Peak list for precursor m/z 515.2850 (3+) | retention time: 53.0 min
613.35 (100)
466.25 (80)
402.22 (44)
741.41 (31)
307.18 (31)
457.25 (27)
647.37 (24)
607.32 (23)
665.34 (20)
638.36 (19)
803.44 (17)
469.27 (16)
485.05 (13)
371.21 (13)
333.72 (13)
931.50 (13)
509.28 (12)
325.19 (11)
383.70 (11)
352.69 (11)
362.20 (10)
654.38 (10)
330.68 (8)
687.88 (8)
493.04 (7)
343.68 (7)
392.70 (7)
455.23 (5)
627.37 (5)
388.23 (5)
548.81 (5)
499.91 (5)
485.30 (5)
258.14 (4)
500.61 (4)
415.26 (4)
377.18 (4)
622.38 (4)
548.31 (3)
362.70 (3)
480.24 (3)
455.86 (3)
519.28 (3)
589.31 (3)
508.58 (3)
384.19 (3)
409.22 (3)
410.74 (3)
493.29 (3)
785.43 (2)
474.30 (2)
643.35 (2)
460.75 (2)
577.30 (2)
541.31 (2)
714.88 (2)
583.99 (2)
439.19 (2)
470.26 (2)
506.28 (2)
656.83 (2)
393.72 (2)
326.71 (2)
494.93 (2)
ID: SHIAPTPVQPPMIR, fairly high, 90%
Modifications: none | Chemical formula: C69H114N20O18S | Share of listed intensity explained: 64% | Backbone bonds with an ion: 5 of 13 | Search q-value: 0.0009 | Measured neutral mass: 1542.833 Da | Cleavage: one end was not made by the enzyme | Stretches of unproven order: S1-A4, P5-T6, P10-R14
Peak annotations:
613.35: y5
466.25: b9++
402.22: b8++
741.41: y6
307.18: y5++
457.25: b9-H2O++
607.32: b6
803.44: b8
469.27: y8++
371.21: y6++
931.50: b9
509.28: prec-H2O+++
325.19: internal PVQ
352.69: b7++
343.68: b7-H2O++
362.70: y6-NH3++
589.31: b6-H2O
409.22: b4
785.43: b8-H2O
460.75: y8-NH3++

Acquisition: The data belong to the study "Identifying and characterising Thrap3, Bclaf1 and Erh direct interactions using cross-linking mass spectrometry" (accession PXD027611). Organism of origin: Mus musculus. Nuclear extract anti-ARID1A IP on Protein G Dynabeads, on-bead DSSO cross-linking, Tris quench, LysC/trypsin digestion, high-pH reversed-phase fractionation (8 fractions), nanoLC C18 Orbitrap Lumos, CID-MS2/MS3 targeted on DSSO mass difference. Sample details: strain: mouse embryonic stem cells; material: nuclear extract; treatment: DSSO cross-linking; extract: anti-ARID1A immunoprecipitation, high-pH reversed-phase fractionated. Enzyme used for proteolysis: trypsin. These are CID spectra acquired on Orbitrap Fusion Lumos.